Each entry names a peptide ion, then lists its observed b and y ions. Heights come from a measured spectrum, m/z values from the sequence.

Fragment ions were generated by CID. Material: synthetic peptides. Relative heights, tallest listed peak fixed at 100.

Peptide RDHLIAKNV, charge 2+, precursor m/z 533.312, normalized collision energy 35
216.13 1 y4(2+)
232.13 12 y2
272.14 20 b2
318.18 3 b5(2+)
329.22 1 y6(2+)
353.70 3 b6(2+)
360.22 10 y3
397.75 1 y7(2+)
409.19 6 b3
417.75 35 b7(2+)
431.26 22 y4
455.26 2 y8(2+)
474.77 100 b8(2+)
522.28 12 b4
544.35 4 y5
635.36 47 b5
657.43 2 y6
706.40 35 b6
794.49 19 y7
834.49 31 b7
909.52 1 y8
948.54 1 b8

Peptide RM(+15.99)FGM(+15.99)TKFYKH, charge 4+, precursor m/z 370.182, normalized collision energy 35
152.58 3 b2(2+)
156.08 52 y1
198.77 1 y4(3+)
224.12 2 y3(2+)
226.11 15 b3(2+)
241.47 6 y5(3+)
254.62 25 b4(2+)
275.15 3 y6(3+)
284.17 3 y2
295.48 1 b7(3+)
297.66 6 y4(2+)
304.14 53 b2
324.17 7 y7(3+)
328.14 6 b5(2+)
343.17 23 y8(3+)
361.70 12 y5(2+)
378.66 1 b6(2+)
392.20 100 y9(3+)
398.85 3 b9(3+)
412.23 53 y6(2+)
441.21 1 y10(3+)
441.55 4 b10(3+)
442.71 2 b7(2+)
451.21 30 b3
485.74 65 y7(2+)
508.23 17 b4
514.26 59 y8(2+)
516.24 6 b8(2+)
587.79 53 y9(2+)
594.30 9 y4
597.78 8 b9(2+)
655.27 1 b5
661.31 1 y10(2+)
722.40 1 y5
756.32 1 b6
823.45 1 y6
884.41 1 b7

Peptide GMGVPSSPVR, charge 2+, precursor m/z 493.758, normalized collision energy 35
175.12 1 y1
189.07 2 b2
246.09 6 b3
273.16 1 y5(2+)
274.19 1 y2
321.68 4 y6(2+)
345.16 42 b4
371.22 1 y7(2+)
371.24 1 y3
399.73 1 y8(2+)
442.21 1 b5
458.27 1 y4
465.25 1 y9(2+)
529.24 1 b6
545.30 1 y5
616.28 1 b7
642.36 100 y6
713.33 1 b8
741.43 1 y7
798.45 3 y8
812.40 1 b9

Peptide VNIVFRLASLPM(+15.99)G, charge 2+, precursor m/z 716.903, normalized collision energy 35
214.12 1 b2
223.07 1 y2
320.13 64 y3
327.20 2 b3
365.22 1 b6(2+)
426.27 1 b4
433.21 9 y4
457.28 1 b8(2+)
504.27 1 y9(2+)
520.24 9 y5
557.34 1 b10(2+)
573.34 2 b5
591.28 2 y6
605.87 1 b11(2+)
610.35 1 y11(2+)
667.37 1 y12(2+)
679.39 8 b12(2+)
704.36 2 y7
729.44 2 b6
842.52 3 b7
860.47 2 y8
913.56 26 b8
1000.59 15 b9
1007.53 6 y9
1106.60 3 y10
1113.68 100 b10
1210.73 1 b11
1219.69 1 y11

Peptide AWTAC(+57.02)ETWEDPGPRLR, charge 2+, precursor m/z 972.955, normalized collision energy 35
288.20 1 y2
359.17 1 b3
430.21 1 b4
444.30 1 y3
470.25 1 y8(2+)
541.36 1 y4
563.29 1 y9(2+)
590.24 1 b5
598.38 1 y5
678.34 7 y11(2+)
695.43 100 y6
719.28 3 b6
793.87 1 y13(2+)
810.46 2 y7
820.33 3 b7
829.36 1 b14(2+)
844.40 1 y14(2+)
885.90 1 b15(2+)
937.44 2 y15(2+)
939.50 1 y8
1006.41 4 b8
1125.58 1 y9
1135.45 3 b9
1226.63 1 y10
1250.48 36 b10
1347.53 1 b11
1355.67 1 y11
1404.55 1 b12
1515.70 1 y12
1657.71 1 b14
1770.79 1 b15

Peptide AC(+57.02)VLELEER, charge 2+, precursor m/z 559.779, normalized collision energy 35
175.12 2 y1
232.08 36 b2
304.16 11 y2
331.14 40 b3
433.20 24 y3
444.23 20 b4
444.25 20 y7(2+)
524.26 12 y8(2+)
546.29 34 y4
573.27 8 b5
675.33 55 y5
686.35 15 b6
788.41 100 y6
815.40 8 b7
887.48 78 y7
944.44 4 b8
1047.51 1 y8